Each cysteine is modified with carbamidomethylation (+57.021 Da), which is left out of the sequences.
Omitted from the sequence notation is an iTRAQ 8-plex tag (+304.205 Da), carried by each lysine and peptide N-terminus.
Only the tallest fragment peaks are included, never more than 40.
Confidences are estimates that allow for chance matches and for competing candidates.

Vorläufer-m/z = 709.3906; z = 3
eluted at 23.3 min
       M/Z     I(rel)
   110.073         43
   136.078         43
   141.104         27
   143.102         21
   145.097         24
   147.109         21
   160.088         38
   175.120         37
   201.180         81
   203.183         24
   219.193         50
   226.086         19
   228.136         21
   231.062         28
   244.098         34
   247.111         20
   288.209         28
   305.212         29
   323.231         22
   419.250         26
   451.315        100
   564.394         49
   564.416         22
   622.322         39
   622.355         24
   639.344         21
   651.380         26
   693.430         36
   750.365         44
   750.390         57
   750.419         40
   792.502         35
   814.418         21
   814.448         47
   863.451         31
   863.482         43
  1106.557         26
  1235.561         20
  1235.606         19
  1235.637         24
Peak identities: y1 +K = 451.315; y2 +L = 564.394; y3 +E = 693.430; y4 +V = 792.502; b3 +TTD = 622.322; b4 +Q = 750.390; b5 +I = 863.482; b7 +NE = 1106.557; b8 +E = 1235.606; tag ion = 305.212
Possible identities:
1. TTDQINEEVVELK (prob. 99%)
Mods: only the fixed ones; Chemical formula: C78[13C]14H156N22[15N]2O32; Precursor mass error: -10.7 ppm; Bonds covered: 9 of 12; Measured neutral mass: 2125.150 Da

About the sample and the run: Material from Arachis hypogaea was analysed. Proteomic identification and quantitation of peanut shells under different treatment conditions. Samples were iTRAQ-labelled, pooled into two multiplexed sets, and each set was separated into high-pH reversed-phase fractions analysed by LC-MS/MS. Sample conditions: run type: fraction series; material: shell; extract: high-pH reversed-phase peptide fraction; itraq channels: mixed treatment conditions. Protease used: trypsin. Data were collected on TripleTOF 5600.